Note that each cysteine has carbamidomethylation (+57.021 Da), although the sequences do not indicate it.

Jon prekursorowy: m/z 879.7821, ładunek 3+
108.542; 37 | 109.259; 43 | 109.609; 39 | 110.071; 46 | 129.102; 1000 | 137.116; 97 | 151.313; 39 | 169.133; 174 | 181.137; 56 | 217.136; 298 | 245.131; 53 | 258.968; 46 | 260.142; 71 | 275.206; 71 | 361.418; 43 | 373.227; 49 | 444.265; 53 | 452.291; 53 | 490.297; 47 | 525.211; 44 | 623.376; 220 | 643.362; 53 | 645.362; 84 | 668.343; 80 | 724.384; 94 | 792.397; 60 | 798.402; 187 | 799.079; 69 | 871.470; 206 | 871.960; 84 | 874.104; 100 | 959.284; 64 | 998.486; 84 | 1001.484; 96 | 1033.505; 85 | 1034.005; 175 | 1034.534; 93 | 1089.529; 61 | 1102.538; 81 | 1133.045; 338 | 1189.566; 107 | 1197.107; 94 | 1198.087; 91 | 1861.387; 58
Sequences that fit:
1. IMKAQAYQTGKDISTNYYASQKK, probability 0.90
Modified residues: none
Chemical formula: C116H185N31O37S
Theoretical neutral mass: 2636.3268 Da
Precursor error: -0.9 ppm
Intensity explained: 57%
Protein: Endoplasmin (HSP90B1, P14625)
Residues: 661-683
Species: Homo sapiens
Residues the ladder does not order: I1-M2, Y7-D12, T15-A19, S20-Q21
Fragment matches: 129.102 = y1-H2O, 1133.045 = y20++, 217.136 = a2, 798.402 = y21+++, 1034.005 = y18++ M+1, 1189.566 = y10, 874.104 = precursor-NH3+++, 1197.107 = y21++, 1033.505 = y18++, 1102.538 = y9, 668.343 = b12++, 275.206 = y2, 245.131 = b2, 444.265 = b4, 643.362 = b6, 373.227 = b3, 490.297 = y4

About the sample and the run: The analysed material came from Homo sapiens. Experimental condition: material: cell lysate; method: SILAC, Q Exactive; silac pair: MCF-10A vs MCF-7. Proteolysis: trypsin. The technique used to fragment the peptides was HCD.